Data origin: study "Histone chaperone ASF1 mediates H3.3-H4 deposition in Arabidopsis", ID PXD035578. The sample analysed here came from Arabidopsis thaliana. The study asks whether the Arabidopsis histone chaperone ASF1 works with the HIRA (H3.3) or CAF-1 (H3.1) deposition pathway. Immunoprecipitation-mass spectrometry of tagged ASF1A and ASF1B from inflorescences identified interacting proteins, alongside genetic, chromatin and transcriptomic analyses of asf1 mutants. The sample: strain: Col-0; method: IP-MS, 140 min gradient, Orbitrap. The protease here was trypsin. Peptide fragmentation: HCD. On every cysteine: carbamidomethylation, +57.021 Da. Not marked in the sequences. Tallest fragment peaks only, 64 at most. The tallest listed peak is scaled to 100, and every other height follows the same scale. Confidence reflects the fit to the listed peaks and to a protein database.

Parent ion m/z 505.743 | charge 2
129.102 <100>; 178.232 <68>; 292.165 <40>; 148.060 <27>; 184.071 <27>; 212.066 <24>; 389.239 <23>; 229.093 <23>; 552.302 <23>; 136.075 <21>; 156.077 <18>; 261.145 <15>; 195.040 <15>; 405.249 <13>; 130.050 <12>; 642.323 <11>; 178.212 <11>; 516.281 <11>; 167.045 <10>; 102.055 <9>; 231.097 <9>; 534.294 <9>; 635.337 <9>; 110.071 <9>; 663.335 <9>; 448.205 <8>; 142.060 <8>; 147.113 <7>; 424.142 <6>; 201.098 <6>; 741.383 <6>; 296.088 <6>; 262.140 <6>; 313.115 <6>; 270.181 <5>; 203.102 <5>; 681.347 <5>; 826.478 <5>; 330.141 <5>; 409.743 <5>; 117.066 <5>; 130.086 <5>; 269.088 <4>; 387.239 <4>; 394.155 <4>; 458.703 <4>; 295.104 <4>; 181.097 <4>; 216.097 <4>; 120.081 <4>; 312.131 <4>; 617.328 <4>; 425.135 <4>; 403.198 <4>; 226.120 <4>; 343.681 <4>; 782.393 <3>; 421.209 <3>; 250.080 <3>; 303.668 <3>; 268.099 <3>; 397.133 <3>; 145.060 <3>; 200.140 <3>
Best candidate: NNTEYKLE - confident
Formula: C43H67N11O17; Calculated monoisotopic mass: 1009.4716 Da; Explained intensity: 34%; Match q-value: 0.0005; Precursor neutral mass: 1009.471 Da; Residues the ladder does not order: none
Fragment matches: 148.06 (y1); 261.15 (y2); 389.24 (y3); 552.30 (y4); 681.35 (y5); 782.39 (y6); 229.09 (b2); 330.14 (b3); 130.05 (y1-18); 534.29 (y4-18); 663.34 (y5-18); 212.07 (b2-17); 312.13 (b3-18); 313.12 (b3-17); 201.10 (a2); 403.20 (internal-EYK-18); 405.25 (internal-YKL); 421.21 (internal-EYK); 102.06 (Imm-E); 136.08 (Imm-Y)